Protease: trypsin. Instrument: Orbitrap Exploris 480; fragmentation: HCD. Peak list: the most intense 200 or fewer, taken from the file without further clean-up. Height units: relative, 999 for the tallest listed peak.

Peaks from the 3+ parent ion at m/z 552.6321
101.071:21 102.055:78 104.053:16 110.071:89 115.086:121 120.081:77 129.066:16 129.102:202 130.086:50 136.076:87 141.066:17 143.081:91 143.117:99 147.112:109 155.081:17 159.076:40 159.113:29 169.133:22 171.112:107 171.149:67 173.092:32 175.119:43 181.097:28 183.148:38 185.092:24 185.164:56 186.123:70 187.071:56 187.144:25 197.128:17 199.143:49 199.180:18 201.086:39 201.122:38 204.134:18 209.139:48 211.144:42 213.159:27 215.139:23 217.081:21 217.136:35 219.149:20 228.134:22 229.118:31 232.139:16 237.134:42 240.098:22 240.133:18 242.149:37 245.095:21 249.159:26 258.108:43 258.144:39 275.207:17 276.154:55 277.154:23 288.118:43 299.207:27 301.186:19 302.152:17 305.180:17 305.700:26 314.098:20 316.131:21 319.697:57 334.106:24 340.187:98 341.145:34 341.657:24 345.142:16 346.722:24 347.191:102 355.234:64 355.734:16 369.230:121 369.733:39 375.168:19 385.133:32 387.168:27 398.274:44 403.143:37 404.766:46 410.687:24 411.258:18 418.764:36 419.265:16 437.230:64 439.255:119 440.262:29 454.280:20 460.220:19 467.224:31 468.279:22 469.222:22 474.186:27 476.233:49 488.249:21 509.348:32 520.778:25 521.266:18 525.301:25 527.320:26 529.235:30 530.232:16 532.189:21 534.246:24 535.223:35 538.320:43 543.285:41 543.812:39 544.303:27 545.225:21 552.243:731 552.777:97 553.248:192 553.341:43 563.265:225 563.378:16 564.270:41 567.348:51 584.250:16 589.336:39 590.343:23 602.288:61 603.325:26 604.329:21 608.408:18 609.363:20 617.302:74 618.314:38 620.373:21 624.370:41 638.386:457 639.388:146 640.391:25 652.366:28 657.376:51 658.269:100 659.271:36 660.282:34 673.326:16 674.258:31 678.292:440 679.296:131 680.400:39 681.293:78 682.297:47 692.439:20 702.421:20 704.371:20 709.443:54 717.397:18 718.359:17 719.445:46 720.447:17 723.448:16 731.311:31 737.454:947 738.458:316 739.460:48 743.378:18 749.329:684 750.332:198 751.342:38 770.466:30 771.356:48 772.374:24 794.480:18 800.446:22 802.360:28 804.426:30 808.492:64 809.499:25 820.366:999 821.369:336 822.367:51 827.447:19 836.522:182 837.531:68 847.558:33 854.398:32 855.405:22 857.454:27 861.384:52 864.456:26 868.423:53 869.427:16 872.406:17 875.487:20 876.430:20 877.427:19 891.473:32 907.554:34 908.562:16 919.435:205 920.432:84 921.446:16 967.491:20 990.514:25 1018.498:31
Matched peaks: 102.055 -> imm(E) | 115.086 -> internal AA-CO | 129.102 -> y1-H2O | 130.086 -> y1-NH3 | 143.081 -> internal AA | 143.117 -> a2 | 147.112 -> y1 | 159.076 -> internal AD-CO | 171.112 -> b2 | 171.149 -> internal VV-CO | 173.092 -> internal EA-CO | 183.148 -> internal PL-CO | 186.123 -> internal GK | 187.071 -> internal AD | 199.143 -> internal VV | 201.086 -> internal EA | 201.122 -> internal EV-CO | 211.144 -> internal PL | 217.081 -> internal SE | 229.118 -> internal EV | 242.149 -> internal VAA | 258.108 -> internal AAD | 258.144 -> y2-H2O | 276.154 -> y2 | 277.154 -> y2 isotope | 288.118 -> internal SEA | 299.207 -> b3 | 319.697 -> b6 2+ | 340.187 -> internal PLE | 345.142 -> internal AADS | 347.191 -> y3 | 369.230 -> b7 2+ | 369.733 -> b7 2+ isotope | 375.168 -> y7 2+ | 403.143 -> internal ADSE | 410.687 -> y8 2+ | 418.764 -> b8 2+ | 419.265 -> b8 2+ isotope | 439.255 -> internal PLEV | 440.262 -> internal PLEV isotope | 454.280 -> b9 2+ | 460.220 -> y9 2+ | 468.279 -> internal KPLE | 476.233 -> y4 | 509.348 -> b5 | 538.320 -> internal PLEVV | 563.265 -> y5 | 564.270 -> y5 isotope | 609.363 -> internal PLEVVA | 620.373 -> b6-H2O | 638.386 -> b6 | 639.388 -> b6 isotope | 640.391 -> b6 2nd isotope | 678.292 -> y6 | 679.296 -> y6 isotope | 719.445 -> b7-H2O | 720.447 -> b7-H2O isotope | 737.454 -> b7 | 738.458 -> b7 isotope | 739.460 -> b7 2nd isotope | 749.329 -> y7 | 750.332 -> y7 isotope | 751.342 -> y7 2nd isotope | 802.360 -> y8-H2O | 820.366 -> y8 | 821.369 -> y8 isotope | 822.367 -> y8 2nd isotope | 836.522 -> b8 | 837.531 -> b8 isotope | 907.554 -> b9 | 908.562 -> b9 isotope | 919.435 -> y9 | 920.432 -> y9 isotope | 1018.498 -> y10
Best candidate: LGKPLEVVAADSEAEK
Probability correct: 0.99
Calculated monoisotopic mass: 1654.8778 Da
Precursor error: -2.0 ppm
Cleavages seen: 13 of 15
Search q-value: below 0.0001